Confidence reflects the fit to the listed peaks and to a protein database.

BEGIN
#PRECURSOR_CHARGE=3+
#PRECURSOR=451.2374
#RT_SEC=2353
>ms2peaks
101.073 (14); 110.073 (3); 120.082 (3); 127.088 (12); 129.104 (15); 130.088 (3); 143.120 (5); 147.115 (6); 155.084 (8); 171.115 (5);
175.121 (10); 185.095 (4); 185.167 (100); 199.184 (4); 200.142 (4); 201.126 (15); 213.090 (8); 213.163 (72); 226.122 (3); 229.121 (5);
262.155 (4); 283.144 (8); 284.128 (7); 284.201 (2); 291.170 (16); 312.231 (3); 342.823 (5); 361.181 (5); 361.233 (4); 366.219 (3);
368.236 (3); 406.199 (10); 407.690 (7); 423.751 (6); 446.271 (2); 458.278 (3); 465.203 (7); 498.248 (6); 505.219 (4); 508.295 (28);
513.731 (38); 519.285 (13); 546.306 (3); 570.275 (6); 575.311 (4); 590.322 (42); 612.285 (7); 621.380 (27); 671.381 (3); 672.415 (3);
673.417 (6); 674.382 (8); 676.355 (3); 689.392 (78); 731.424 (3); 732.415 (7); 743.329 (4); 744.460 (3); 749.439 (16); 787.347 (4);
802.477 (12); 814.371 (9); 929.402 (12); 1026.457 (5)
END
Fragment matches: {"a2": 185.167, "b2": 213.163, "y9++": 513.731, "y8": 929.402, "y1": 175.121, "y7": 814.371, "y7++": 407.690, "internal-PDA": 284.128, "y8++": 465.203, "y10++": 570.275, "y4": 498.248, "y9+++": 342.823, "y9": 1026.457, "y6": 743.329, "y9-NH3++": 505.219, "imm. H": 110.073, "precursor++": 676.355}
Ranked matches: {"VLLPDAMNHGER": "good, 95%"}
Calculated mass: 1350.6714 Da; Explained intensity: 40%; Backbone bonds with an ion: 7 of 11
Probably co-isolated: VLVAIDGSK, charge 2, m/z 451.28; its peaks: y1 147.115, y3 291.170, b3 312.231, y4 406.199, y5 519.285, y6 590.322, y7 689.392, y8 802.477

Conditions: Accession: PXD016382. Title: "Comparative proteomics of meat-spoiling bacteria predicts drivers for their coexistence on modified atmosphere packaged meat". Conditions of this sample: material: bacterial cells; medium: meat simulation medium; time: exponential growth phase. Peptides were generated by digestion with trypsin. Instrument = Q Exactive HF-X; fragmentation = HCD.